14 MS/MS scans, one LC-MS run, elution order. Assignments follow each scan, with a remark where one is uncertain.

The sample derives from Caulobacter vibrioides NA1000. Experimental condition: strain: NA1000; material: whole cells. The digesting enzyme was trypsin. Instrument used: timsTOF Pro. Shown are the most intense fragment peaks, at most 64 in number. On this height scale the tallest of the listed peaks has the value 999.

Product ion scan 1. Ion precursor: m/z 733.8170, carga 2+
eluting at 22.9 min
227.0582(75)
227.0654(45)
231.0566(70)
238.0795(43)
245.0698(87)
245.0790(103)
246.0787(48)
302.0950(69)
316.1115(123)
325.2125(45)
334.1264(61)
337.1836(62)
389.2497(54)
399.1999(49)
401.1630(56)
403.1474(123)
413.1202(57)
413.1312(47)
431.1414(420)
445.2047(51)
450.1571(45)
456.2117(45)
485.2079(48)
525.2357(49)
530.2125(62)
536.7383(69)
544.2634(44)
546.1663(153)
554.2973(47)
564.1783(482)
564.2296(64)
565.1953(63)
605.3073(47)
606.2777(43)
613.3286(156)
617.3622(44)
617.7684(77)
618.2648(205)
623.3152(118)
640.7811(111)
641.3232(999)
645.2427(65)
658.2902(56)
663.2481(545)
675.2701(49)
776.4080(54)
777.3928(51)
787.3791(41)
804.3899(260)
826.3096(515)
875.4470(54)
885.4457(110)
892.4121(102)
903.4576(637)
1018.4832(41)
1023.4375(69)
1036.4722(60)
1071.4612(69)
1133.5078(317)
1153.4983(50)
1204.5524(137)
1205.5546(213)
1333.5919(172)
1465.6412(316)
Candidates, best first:
* ADEDGSC[+57.0215]DEVTLR, probability 90%
Error: +13.9 ppm
Share of listed intensity explained: 13%
Organism: Caulobacter vibrioides
Stretches of unproven order: A1-D2, G5-S6, C7-D8, E9-V10, T11-R13
Fragment matches:
- y3, 389.2497
- y5, 617.3622
- y7, 892.4121
- y9, 1036.4722
- y11^2, 640.7811
- b3, 316.1115
- b4, 431.1414
- b4-18, 413.1312
- a4, 403.1474
Likely interfering peptide: GKDSGPVYVNDAED (2+, m/z 733.33): y3 334.1264, b5 445.2047, b7 641.3232, b8 804.3899, b9 903.4576

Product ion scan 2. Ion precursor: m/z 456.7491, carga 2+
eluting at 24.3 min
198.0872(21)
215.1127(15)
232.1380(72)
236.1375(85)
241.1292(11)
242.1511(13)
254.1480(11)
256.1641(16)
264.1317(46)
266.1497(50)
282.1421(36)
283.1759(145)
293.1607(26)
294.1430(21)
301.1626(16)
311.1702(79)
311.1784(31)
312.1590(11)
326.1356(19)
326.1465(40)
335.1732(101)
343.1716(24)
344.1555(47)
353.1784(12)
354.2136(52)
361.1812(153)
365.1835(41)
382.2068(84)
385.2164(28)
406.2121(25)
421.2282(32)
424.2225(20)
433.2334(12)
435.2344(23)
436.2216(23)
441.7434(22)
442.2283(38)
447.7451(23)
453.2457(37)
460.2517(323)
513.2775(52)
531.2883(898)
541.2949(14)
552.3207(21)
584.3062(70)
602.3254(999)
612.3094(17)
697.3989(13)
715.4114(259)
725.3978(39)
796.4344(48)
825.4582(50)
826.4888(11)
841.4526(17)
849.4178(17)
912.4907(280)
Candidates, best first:
* NAPVNELR, probability 35%
Fragment matches:
- y4, 531.2883
- y4^2, 266.1497
- b4, 382.2068
- y4-18, 513.2775
- b4-17, 365.1835
- a4, 354.2136
- precursor-18^2, 447.7451
- precursor, 912.4907
- internal PVN, 311.1702

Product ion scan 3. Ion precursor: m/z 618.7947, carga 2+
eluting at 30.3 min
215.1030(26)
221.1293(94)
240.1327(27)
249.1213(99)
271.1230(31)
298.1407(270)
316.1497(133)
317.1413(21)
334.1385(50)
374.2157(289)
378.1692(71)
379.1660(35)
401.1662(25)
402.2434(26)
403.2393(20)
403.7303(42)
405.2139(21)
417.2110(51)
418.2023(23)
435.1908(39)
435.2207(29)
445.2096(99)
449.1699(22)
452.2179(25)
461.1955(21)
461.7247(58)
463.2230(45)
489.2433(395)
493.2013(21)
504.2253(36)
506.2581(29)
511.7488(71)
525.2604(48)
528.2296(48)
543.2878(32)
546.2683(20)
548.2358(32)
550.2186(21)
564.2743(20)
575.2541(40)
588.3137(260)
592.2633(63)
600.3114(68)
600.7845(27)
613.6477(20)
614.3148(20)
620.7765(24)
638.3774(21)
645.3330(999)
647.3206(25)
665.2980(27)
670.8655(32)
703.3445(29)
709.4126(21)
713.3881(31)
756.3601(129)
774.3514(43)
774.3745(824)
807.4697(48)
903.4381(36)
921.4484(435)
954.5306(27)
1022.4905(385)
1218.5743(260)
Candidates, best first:
* DVTFEGVDGAAR, probability 99%
Error: -2.7 ppm
Share of listed intensity explained: 73%
Organism: Caulobacter vibrioides
Stretches of unproven order: D1-V2, G9-R12
Fragment matches:
- y4, 374.2157
- y5, 489.2433
- y6, 588.3137
- y7, 645.3330
- y8, 774.3745
- y9, 921.4484
- y10, 1022.4905
- y10^2, 511.7488
- b2, 215.1030
- b3, 316.1497
- b4, 463.2230
- b5, 592.2633
- y8-18, 756.3601
- y9-18, 903.4381
- y9-18^2, 452.2179
- b3-18, 298.1407
- b4-18, 445.2096
- internal FEG, 334.1385
- internal TFE, 378.1692
- internal EGVD, 401.1662
- internal TFEG, 435.1908

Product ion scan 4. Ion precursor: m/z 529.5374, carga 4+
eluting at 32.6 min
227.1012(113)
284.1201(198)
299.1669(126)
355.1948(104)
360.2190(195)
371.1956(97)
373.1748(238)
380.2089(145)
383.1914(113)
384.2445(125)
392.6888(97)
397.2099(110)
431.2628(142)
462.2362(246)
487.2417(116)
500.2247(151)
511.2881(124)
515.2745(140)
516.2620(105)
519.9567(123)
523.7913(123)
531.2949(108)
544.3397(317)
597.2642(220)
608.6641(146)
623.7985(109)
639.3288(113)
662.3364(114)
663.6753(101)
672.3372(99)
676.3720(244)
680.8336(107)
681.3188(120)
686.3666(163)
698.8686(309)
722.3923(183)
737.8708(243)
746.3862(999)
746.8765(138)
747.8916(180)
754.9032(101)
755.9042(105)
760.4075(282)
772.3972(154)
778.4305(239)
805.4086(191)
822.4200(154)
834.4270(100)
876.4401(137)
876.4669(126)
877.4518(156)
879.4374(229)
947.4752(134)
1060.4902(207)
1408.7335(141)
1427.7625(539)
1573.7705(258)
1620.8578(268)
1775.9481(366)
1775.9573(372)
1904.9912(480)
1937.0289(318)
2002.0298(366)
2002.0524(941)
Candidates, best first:
* LPEGVKPAM[+15.9949]DRDFVIANVK, probability 99%
Error: +0.5 ppm
Share of listed intensity explained: 36%
Organism: Caulobacter vibrioides
Stretches of unproven order: V5-K6, P7-A8, M9-V14, N17-K19
Fragment matches:
- y3, 360.2190
- y4, 431.2628
- y5, 544.3397
- y11^2, 662.3364
- y13^2, 746.3862
- y16, 1775.9481
- y17, 1904.9912
- y18, 2002.0524
- b4, 397.2099
- y13-64, 1427.7625
- y13-17^2, 737.8708
- b15-17^2, 834.4270
- internal PEGV, 383.1914
- internal PEGVK, 511.2881

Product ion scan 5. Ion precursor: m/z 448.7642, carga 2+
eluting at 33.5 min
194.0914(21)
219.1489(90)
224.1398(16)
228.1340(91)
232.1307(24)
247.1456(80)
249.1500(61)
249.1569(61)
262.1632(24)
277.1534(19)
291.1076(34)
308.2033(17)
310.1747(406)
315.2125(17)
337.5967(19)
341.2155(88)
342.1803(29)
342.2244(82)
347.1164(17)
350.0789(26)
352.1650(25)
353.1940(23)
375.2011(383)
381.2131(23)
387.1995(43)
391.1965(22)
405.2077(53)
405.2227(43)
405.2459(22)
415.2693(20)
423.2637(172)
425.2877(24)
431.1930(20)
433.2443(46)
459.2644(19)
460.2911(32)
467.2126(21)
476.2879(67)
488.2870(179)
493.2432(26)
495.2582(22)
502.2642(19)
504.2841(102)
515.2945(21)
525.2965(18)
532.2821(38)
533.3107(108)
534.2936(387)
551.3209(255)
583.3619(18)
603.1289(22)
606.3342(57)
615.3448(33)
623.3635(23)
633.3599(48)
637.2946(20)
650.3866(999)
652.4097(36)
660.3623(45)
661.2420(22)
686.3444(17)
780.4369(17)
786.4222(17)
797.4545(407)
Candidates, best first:
* VFVQLYK, probability 99%
Error: -3.2 ppm
Share of listed intensity explained: 72%
Organism: Caulobacter vibrioides
Stretches of unproven order: Y6-K7
Fragment matches:
- y2, 310.1747
- y3, 423.2637
- y4, 551.3209
- y5, 650.3866
- y6, 797.4545
- b2, 247.1456
- y4-18, 533.3107
- y4-17, 534.2936
- y5-17, 633.3599
- y6-17, 780.4369
- a2, 219.1489
- internal VQ, 228.1340
- internal LY, 277.1534
- internal FVQ, 375.2011
- internal FVQL, 488.2870
- internal VQLY, 504.2841

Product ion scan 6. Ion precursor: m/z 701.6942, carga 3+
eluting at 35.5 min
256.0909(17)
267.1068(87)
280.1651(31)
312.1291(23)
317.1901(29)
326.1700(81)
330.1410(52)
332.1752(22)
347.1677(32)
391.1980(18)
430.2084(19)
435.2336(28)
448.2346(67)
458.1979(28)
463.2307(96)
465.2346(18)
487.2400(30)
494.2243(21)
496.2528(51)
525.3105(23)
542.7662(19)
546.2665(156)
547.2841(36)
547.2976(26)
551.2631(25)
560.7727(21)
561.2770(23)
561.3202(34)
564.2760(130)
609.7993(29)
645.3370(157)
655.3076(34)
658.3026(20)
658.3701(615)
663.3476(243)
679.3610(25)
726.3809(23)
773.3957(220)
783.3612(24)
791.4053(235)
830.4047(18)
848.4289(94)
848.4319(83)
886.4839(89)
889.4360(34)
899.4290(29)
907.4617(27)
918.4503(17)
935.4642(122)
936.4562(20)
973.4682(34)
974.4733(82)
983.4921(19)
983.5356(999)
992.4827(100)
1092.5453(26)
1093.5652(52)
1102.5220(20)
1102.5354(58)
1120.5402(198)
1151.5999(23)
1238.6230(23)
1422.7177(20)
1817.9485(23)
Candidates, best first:
* HEPVTVQGSGQPLDPLMAAR, probability 99%
Error: +1.4 ppm
Share of listed intensity explained: 82%
Organism: Caulobacter vibrioides
Stretches of unproven order: H1-E2, P3-V4, A18-R20
Fragment matches:
- y3, 317.1901
- y4, 448.2346
- y5, 561.3202
- y6, 658.3701
- y7, 773.3957
- y8, 886.4839
- y9, 983.5356
- b2, 267.1068
- b4, 463.2307
- b5, 564.2760
- b6, 663.3476
- b6^2, 332.1752
- b7, 791.4053
- b8, 848.4289
- b9, 935.4642
- b10, 992.4827
- b11, 1120.5402
- b11^2, 560.7727
- y8-17^2, 435.2336
- y10-18^2, 547.2976
- y11-17, 1151.5999
- y12-17, 1238.6230
- y14-18, 1422.7177
- b5-18, 546.2665
- b6-18, 645.3370
- b10-18, 974.4733
- b11-18, 1102.5220
- a9, 907.4617
- a11, 1092.5453
- internal EPV, 326.1700
- internal QGSG, 330.1410
- b11^2 13C, 561.2770

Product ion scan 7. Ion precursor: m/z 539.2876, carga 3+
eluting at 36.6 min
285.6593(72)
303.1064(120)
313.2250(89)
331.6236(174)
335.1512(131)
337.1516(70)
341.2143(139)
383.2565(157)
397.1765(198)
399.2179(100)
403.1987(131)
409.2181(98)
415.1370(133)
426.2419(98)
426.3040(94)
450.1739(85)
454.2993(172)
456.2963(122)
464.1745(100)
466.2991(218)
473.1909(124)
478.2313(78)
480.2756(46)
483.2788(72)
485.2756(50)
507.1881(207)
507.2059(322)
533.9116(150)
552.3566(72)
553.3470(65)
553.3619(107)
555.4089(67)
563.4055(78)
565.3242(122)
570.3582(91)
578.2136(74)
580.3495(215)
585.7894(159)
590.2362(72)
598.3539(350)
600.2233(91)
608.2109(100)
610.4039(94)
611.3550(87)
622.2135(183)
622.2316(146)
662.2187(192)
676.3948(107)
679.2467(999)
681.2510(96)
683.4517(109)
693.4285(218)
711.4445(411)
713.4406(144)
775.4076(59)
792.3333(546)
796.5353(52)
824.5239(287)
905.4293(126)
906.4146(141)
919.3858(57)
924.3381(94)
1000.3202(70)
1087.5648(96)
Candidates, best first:
* EKLNIIIIGDGDC[+57.0215]R, probability 99%
Error: +0.6 ppm
Share of listed intensity explained: 46%
Organism: Caulobacter vibrioides
Stretches of unproven order: E1-N4, C13-R14
Fragment matches:
- y2, 335.1512
- y3, 450.1739
- y4, 507.2059
- y5, 622.2316
- y6, 679.2467
- y7, 792.3333
- y8, 905.4293
- b4, 485.2756
- b5, 598.3539
- b6, 711.4445
- b7, 824.5239
- y5-17^2, 303.1064
- y6-17, 662.2187
- b5-18, 580.3495
- b6-18, 693.4285
- a6, 683.4517
- a7, 796.5353

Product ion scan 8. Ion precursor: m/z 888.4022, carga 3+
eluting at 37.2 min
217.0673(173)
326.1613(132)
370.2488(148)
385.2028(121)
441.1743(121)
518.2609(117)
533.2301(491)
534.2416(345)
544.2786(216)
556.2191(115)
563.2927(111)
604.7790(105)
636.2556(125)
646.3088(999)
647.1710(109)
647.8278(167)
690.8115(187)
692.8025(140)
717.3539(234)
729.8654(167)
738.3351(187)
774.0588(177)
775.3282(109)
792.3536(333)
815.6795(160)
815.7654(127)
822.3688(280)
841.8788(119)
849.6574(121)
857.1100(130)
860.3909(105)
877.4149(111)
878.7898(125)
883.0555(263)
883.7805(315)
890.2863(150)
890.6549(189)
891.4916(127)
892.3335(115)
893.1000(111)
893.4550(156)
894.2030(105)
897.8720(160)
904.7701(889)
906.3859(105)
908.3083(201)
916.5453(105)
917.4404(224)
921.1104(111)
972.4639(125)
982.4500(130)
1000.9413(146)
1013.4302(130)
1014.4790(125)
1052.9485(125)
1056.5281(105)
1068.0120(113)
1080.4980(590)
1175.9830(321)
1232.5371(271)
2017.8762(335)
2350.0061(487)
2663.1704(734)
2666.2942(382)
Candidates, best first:
* SILM[+15.9949]TGYAHYMGNQYAEAIGDADR, probability 85%
Error: +2.1 ppm
Share of listed intensity explained: 31%
Organism: Caulobacter vibrioides
Stretches of unproven order: S1-L3, M4-N13, A16-E17, G20-R24
Fragment matches:
- y5, 533.2301
- y6, 646.3088
- y7, 717.3539
- y9, 917.4404
- y10, 1080.4980
- y11^2, 604.7790
- y21, 2350.0061
- b14^2, 792.3536
- b18, 2017.8762
- b5-18, 544.2786
- b9-18, 972.4639
- b18-17^2, 1000.9413

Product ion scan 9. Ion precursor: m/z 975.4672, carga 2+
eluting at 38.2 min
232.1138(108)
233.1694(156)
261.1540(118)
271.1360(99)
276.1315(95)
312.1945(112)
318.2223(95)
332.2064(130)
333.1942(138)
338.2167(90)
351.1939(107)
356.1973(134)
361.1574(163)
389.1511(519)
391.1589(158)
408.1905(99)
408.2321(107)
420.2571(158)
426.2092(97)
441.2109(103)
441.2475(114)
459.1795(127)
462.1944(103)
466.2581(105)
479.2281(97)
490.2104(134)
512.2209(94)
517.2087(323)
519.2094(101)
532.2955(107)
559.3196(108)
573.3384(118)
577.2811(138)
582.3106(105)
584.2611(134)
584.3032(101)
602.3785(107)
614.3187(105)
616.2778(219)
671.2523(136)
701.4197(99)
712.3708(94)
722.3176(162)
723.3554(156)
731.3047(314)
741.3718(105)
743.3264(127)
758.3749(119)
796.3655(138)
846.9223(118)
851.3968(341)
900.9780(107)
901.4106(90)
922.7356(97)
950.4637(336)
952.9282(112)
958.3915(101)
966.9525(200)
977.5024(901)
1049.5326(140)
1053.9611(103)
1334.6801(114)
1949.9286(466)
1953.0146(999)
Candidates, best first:
* C[+57.0215]VEAGVDGLVVEGAEGGGFK, probability 90%
Error: -0.1 ppm
Share of listed intensity explained: 33%
Organism: Caulobacter vibrioides
Stretches of unproven order: C1-E3, A4-G5, G8-L9, E12-G16, G17-K20
Fragment matches:
- y4, 408.2321
- y9, 851.3968
- y10, 950.4637
- y11, 1049.5326
- y14, 1334.6801
- b3, 389.1511
- b5, 517.2087
- b6, 616.2778
- b7, 731.3047
- b9, 901.4106
- y3-18, 333.1942
- a2, 232.1138
- a3, 361.1574
- precursor-17^2, 966.9525
- precursor, 1949.9286

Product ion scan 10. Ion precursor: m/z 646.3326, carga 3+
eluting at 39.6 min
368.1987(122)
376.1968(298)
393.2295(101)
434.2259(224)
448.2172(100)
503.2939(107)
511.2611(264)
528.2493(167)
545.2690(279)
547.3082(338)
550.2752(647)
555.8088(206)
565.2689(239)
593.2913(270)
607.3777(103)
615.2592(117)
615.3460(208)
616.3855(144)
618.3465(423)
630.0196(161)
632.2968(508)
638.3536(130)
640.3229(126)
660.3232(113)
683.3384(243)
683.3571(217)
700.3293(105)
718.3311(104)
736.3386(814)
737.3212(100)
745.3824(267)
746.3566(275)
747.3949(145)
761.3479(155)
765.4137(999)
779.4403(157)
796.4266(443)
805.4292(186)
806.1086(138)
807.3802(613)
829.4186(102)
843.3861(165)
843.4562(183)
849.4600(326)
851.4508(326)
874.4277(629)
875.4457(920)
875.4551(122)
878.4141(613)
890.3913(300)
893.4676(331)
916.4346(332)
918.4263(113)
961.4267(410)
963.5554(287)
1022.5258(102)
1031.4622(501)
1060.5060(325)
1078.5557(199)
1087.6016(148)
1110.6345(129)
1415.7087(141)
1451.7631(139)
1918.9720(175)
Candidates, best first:
* LNIASC[+57.0215]SLGGAQFALDTAK, probability 90%
Error: +1.8 ppm
Share of listed intensity explained: 20%
Organism: Caulobacter vibrioides
Stretches of unproven order: L1-S7, G10-A11, D16-K19
Fragment matches:
- y4, 434.2259
- y5, 547.3082
- y6, 618.3465
- y7, 765.4137
- y8, 893.4676
- y10^2, 511.2611
- y11, 1078.5557
- b7, 746.3566
- y7-18, 747.3949
- y8-18, 875.4551
- precursor-18^3, 640.3229
Likely interfering peptide: TLAHNGLAALVELSPDTGR (3+, m/z 645.68): y4 448.2172, y5 545.2690, y6 632.2968, y7 745.3824, b9 849.4600, y8 874.4277

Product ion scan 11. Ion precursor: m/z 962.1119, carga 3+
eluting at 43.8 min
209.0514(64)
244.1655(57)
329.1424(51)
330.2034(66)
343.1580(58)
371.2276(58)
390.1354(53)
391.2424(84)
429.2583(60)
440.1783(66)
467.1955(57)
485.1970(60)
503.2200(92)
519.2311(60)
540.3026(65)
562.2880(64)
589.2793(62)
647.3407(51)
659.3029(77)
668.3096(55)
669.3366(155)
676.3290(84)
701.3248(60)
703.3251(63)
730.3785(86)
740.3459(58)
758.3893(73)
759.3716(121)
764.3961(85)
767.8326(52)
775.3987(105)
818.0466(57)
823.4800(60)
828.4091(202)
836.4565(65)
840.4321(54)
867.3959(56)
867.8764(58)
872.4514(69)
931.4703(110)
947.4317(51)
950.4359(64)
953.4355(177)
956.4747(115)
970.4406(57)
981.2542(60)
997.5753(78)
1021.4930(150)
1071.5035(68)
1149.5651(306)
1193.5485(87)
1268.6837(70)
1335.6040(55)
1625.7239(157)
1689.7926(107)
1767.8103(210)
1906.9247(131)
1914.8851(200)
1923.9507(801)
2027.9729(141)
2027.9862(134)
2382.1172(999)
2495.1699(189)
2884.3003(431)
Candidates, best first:
* ETGTNPEQLFAAGYAAC[+57.0215]FQSAMGHVAR, probability 90%
Error: +2.4 ppm
Share of listed intensity explained: 32%
Organism: Caulobacter vibrioides
Stretches of unproven order: E1-N5, P6-Q8, G13-Y14, A15-F18, S20-R27
Fragment matches:
- y8, 828.4091
- y9, 956.4747
- y13^2, 703.3251
- y15, 1625.7239
- y17, 1767.8103
- y18, 1914.8851
- y19, 2027.9729
- y22, 2382.1172
- b9, 970.4406
- y12-17^2, 659.3029
- b5-18, 485.1970
- b9-17, 953.4355
Likely interfering peptide: IYGLDNVQAGEMLEFPK (2+, m/z 962.48): y2 244.1655, b5 562.2880, b6 676.3290, b7 775.3987, y10 1149.5651

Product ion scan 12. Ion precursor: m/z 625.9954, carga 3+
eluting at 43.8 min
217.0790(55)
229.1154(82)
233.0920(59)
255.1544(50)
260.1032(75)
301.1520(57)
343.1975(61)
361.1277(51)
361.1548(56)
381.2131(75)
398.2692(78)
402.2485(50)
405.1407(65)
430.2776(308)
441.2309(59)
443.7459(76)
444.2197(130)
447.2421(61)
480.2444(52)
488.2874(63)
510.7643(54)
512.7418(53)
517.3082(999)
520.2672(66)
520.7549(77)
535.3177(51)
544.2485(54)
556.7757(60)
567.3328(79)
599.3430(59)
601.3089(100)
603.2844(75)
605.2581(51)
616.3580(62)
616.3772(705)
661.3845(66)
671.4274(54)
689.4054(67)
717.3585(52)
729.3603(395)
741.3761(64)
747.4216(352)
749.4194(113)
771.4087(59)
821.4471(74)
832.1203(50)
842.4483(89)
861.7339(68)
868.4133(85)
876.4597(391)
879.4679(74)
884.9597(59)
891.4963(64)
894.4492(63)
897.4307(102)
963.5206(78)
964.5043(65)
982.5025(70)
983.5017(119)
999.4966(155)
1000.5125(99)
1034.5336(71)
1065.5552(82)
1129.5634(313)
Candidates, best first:
* AGLKPM[+15.9949]DLASEMVSALAR, probability 90%
Error: +2.6 ppm
Share of listed intensity explained: 56%
Organism: Caulobacter vibrioides
Stretches of unproven order: A1-D7, A9-S10, A15-R18
Fragment matches:
- y4, 430.2776
- y5, 517.3082
- y6, 616.3772
- y7, 747.4216
- y8, 876.4597
- y10, 1034.5336
- b7, 729.3603
- b8, 842.4483
- b10, 1000.5125
- b11, 1129.5634
- y6-17, 599.3430
- y17-17^2, 894.4492
- b10-18, 982.5025
- b10-17, 983.5017
- b11-64, 1065.5552
- b11-17^2, 556.7757
- internal SALA, 343.1975

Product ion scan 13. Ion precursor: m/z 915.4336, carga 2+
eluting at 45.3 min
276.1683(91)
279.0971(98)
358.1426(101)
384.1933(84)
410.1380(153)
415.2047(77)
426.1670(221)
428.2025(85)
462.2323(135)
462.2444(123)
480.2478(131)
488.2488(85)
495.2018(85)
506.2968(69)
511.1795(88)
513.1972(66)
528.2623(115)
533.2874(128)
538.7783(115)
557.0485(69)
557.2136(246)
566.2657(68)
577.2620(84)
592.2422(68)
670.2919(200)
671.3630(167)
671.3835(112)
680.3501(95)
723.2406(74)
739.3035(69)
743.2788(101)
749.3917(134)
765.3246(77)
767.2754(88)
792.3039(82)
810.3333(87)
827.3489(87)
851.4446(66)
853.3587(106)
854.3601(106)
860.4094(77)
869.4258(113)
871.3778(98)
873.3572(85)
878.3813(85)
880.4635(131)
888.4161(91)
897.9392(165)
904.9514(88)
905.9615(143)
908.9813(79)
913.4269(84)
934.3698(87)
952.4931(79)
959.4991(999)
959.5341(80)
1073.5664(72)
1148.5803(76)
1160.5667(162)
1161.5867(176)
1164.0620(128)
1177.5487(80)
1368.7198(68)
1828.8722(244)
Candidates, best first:
* FDYMLSNPPFGVEWK, probability 90%
Error: +1.7 ppm
Share of listed intensity explained: 35%
Organism: Caulobacter vibrioides
Stretches of unproven order: F1-Y3, S6-N7, P8-V12, E13-K15
Fragment matches:
- y3, 462.2323
- y8, 959.4991
- y8^2, 480.2478
- y10, 1160.5667
- b3, 426.1670
- b4, 557.2136
- b5, 670.2919
- b7, 871.3778
- y9-18^2, 528.2623
- b6-18, 739.3035
- b7-18, 853.3587
- internal DYM, 410.1380
- b7-18 13C, 854.3601
Likely interfering peptide: GESTSTNSIASIFAWTR (2+, m/z 914.45): y2 276.1683, y3 462.2444, y4 533.2874, y5 680.3501, y7 880.4635

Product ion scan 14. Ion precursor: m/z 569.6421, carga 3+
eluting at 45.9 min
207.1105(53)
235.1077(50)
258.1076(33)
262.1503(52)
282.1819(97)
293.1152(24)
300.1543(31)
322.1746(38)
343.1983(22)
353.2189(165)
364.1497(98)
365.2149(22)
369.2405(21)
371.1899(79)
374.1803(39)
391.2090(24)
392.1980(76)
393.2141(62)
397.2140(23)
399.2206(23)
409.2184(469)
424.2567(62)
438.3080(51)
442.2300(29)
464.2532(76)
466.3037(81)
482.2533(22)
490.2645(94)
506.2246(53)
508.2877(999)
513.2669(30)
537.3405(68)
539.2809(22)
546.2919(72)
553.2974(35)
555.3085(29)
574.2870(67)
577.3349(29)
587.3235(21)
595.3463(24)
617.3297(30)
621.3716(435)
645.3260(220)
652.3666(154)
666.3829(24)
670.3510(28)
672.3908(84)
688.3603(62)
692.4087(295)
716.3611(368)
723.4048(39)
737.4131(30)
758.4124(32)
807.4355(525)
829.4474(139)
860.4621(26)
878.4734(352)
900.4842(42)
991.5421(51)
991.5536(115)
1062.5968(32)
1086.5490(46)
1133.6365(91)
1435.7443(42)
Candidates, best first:
* AYEPLAALADAIVFSR, probability 99%
Error: +0.3 ppm
Share of listed intensity explained: 81%
Organism: Caulobacter vibrioides
Stretches of unproven order: A1-Y2, P4-L5, S15-R16
Fragment matches:
- y2, 262.1503
- y3, 409.2184
- y4, 508.2877
- y5, 621.3716
- y6, 692.4087
- y7, 807.4355
- y8, 878.4734
- y9, 991.5536
- y10, 1062.5968
- y11, 1133.6365
- y13^2, 672.3908
- b2, 235.1077
- b3, 364.1497
- b5, 574.2870
- b6, 645.3260
- b7, 716.3611
- b8, 829.4474
- b9, 900.4842
- b11, 1086.5490
- y3-18, 391.2090
- y3-17, 392.1980
- y8-18, 860.4621
- a2, 207.1105
- a5, 546.2919
- a6, 617.3297
- internal ADA, 258.1076
- internal PLA, 282.1819
- internal YE, 293.1152
- internal LAD, 300.1543
- internal PLAA, 353.2189
- internal ALAD, 371.1899
- internal DAIV, 399.2206
- internal PLAAL, 466.3037
- internal PLAALA, 537.3405